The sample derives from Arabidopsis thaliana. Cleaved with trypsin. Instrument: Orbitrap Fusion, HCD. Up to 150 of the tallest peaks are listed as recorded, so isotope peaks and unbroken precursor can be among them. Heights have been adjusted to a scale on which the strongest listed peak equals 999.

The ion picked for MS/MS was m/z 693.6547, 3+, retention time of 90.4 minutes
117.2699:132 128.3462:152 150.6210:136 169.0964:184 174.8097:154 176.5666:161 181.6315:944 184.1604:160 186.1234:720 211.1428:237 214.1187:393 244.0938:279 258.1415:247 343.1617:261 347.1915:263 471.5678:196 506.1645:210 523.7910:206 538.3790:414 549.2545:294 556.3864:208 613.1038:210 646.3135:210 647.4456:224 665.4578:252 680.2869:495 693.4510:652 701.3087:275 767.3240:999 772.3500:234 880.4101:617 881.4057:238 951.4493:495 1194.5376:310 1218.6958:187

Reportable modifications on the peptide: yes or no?
No, there is none to report.

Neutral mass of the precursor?
2077.942 Da [(m/z − 1.00728) × 3].

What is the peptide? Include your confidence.
* NVEATGEALNEALSMSDAEK, 99%

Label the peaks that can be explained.
ion	m/z
a2	186.1234
b2	214.1187
NE internal	244.0938
y2-18	258.1415
b3	343.1617
y3	347.1915
y5	549.2545
y6	680.2869
b7	701.3087
y7	767.3240
b8	772.3500
y8	880.4101
y8 M+1	881.4057
y9	951.4493
y11	1194.5376

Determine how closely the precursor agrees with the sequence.
From the calculated m/z, 693.6564, an error of -2.5 ppm follows.

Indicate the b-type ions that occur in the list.
b2, b3, b7 and b8.

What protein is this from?
Probable alpha,alpha-trehalose-phosphate synthase [UDP-forming] 7 (TPS7, Q9LMI0), residues 492 to 511.